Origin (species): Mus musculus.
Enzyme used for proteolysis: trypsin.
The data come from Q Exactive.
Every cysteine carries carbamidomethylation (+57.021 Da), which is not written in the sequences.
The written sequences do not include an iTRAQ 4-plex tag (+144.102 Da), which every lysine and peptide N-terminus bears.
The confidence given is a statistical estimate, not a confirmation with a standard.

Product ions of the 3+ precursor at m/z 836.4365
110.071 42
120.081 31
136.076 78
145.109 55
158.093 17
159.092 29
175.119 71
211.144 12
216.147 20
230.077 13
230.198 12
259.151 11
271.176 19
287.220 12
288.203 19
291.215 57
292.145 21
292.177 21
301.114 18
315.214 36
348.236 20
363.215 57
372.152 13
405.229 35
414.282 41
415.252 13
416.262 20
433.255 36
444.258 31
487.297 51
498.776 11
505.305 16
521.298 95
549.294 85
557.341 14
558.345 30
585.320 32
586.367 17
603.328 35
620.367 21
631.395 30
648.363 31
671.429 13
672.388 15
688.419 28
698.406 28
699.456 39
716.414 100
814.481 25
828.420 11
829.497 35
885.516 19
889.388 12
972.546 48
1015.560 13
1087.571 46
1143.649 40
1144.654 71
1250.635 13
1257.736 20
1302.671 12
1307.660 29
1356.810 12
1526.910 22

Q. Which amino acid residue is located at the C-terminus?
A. Arginine, written R.

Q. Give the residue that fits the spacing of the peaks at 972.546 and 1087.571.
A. A residue mass of 115.027, that of aspartate (D), matches the observed gap of 115.025.

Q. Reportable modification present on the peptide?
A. Yes, this peptide has oxidation on M1.

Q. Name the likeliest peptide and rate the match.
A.
- M[+15.9949]LPTIIADNAGYDSADLVAQLR 0.99

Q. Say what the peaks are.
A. 136.076 [immonium Y]; 145.109 [tag ion]; 158.093 [y1-NH3]; 175.119 [y1]; 211.144 [int LP]; 230.077 [int DN]; 271.176 [y2-NH3]; 288.203 [y2]; 292.145 [b1]; 301.114 [int ADN]; 372.152 [int ADNA]; 405.229 [b2]; 416.262 [y3]; 487.297 [y4]; 585.320 [b4-H2O]; 586.367 [y5]; 603.328 [b4]; 688.419 [a5]; 698.406 [b5-H2O]; 699.456 [y6]; 716.414 [b5]; 814.481 [y7]; 829.497 [b6]; 885.516 [y8]; 972.546 [y9]; 1015.560 [b8]; 1087.571 [y10]; 1250.635 [y11]; 1307.660 [y12]

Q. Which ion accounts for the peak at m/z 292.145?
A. The peak at m/z 292.145 is the ion b1, which here means the first residue (M), charge 1+.

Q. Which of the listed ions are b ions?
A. b1, b2, b4, b5, b6 and b8.

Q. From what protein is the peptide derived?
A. T-complex protein 1 subunit beta (Cct2, P80314), residues 445 to 466.

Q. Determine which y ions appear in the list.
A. y1, y2, y3, y4, y5, y6, y7, y8, y9, y10, y11 and y12.